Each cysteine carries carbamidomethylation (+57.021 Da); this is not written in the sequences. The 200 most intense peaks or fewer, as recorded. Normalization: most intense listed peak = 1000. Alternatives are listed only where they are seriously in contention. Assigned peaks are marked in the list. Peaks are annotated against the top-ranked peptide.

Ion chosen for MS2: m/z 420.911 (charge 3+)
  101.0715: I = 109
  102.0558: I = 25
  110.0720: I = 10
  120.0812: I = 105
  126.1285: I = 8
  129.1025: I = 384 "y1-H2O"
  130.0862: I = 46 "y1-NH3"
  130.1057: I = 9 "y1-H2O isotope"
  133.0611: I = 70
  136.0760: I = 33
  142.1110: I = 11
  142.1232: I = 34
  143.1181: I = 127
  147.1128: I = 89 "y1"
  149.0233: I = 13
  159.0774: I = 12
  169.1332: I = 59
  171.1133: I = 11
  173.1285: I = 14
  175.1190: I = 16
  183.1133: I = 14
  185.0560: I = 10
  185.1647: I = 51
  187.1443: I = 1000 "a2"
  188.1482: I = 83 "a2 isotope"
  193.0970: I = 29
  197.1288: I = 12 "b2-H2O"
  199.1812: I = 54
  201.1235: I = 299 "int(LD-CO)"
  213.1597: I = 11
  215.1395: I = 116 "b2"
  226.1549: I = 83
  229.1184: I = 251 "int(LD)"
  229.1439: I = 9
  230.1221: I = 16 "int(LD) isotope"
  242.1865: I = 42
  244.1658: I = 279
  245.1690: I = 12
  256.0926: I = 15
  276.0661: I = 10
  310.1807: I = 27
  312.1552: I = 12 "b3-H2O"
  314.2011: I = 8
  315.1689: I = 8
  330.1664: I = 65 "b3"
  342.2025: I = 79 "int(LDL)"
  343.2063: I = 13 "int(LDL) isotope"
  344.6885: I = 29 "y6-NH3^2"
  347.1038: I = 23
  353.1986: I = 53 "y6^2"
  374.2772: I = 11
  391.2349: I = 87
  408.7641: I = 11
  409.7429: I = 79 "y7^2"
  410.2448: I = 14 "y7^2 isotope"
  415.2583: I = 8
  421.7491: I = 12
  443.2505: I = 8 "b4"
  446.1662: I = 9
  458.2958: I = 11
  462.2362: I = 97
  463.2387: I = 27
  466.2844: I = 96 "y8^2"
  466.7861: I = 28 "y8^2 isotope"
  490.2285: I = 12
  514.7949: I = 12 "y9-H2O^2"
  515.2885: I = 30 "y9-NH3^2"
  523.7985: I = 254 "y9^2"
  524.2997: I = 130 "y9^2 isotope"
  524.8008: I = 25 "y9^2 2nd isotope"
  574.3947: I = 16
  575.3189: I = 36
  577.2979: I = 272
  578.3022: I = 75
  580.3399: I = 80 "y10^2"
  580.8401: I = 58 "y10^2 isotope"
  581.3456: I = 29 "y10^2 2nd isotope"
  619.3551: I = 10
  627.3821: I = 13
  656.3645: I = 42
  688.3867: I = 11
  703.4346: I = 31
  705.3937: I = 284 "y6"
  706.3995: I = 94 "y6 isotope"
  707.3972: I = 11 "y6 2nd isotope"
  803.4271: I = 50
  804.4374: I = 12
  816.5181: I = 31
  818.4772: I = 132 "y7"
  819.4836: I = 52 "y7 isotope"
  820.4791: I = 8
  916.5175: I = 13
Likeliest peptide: TLDLIMILNSK
Confidence: 0.95
Modified residues: none
Theoretical neutral mass: 1259.7159 Da
Explained intensity: 64%
Cleavages seen: 6 of 10
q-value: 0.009
Precursor neutral mass: 1259.711 Da
Order not fixed by the main ion series: M6-S10

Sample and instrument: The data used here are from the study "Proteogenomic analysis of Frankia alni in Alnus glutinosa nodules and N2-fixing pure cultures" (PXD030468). Sample details: organism: Frankia alni; strain: ACN14a. Cleavage enzyme: trypsin. The instrument in this experiment was Q Exactive HF.